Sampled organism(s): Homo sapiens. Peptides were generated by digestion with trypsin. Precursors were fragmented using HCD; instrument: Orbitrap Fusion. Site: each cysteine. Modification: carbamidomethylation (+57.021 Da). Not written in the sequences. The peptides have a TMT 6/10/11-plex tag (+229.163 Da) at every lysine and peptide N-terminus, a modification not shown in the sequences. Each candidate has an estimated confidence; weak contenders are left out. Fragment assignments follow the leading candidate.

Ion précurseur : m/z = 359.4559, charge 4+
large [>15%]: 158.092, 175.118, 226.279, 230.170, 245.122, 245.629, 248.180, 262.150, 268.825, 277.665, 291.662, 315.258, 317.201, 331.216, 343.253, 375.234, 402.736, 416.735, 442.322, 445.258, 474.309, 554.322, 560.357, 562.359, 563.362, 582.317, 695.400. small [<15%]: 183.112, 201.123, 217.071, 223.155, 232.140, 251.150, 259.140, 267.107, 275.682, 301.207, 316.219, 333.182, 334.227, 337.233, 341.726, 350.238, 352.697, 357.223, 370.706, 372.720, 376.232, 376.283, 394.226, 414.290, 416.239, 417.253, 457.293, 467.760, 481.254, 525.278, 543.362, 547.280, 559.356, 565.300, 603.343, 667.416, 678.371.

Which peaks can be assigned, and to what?
175.118 (y1+), 262.150 (y2+), 375.234 (y3+), 603.343 (y5+), 370.706 (y6++), 317.201 (b1+), 445.258 (b2+), 582.317 (b3+), 291.662 (b3++), 695.400 (b4+), 416.735 (b5++), 481.254 (b6++), 158.092 (y1-NH3+), 245.122 (y2-NH3+), 357.223 (y3-H2O+), 678.371 (b4-NH3+), 554.322 (a3+), 183.112 (internal LS-H2O), 201.123 (internal LS), 223.155 (internal HL-CO), 251.150 (internal HL), 267.107 (internal HE), 230.170 (intact tag)

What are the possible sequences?
SQHLHEVLSR
Confidence: 99%
Runners-up: none found